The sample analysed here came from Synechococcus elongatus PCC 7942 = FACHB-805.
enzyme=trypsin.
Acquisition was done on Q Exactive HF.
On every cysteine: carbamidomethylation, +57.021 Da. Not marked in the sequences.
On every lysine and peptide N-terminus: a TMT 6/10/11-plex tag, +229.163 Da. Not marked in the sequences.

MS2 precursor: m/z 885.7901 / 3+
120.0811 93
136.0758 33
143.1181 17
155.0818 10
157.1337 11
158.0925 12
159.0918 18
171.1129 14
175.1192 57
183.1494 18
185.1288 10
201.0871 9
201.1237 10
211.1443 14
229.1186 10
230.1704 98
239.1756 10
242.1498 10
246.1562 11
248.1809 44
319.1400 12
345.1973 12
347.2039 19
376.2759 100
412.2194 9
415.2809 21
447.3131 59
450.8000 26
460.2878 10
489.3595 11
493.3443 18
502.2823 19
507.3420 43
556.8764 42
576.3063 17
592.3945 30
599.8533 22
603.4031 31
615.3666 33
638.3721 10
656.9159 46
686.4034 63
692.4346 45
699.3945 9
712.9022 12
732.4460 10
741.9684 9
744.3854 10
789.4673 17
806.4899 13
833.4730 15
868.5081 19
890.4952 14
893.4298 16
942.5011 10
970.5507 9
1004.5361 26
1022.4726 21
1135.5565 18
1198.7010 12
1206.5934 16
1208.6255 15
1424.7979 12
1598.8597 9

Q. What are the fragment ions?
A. 175.12 (y1), 246.16 (y2), 347.20 (y3), 460.29 (y4), 893.43 (y7), 1022.47 (y8), 1135.56 (y9), 1206.59 (y10), 502.28 (b3), 615.37 (b4), 686.40 (b5), 833.47 (b6), 890.50 (b7), 1004.54 (b8), 1208.63 (b10), 158.09 (y1-NH3), 319.14 (internal FGN), 120.08 (immonium F), 159.09 (immonium W), 230.17 (whole tag)

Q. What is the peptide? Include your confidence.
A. GNTLAFGNFGLQALECSWITAR
Match confidence: 0.99
Lower-ranked matches: n/a

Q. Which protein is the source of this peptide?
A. Large ribosomal subunit protein uL16 (rplP, Q31L14), residues 24 to 45.

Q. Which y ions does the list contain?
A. y1, y2, y3, y4, y7, y8, y9 and y10.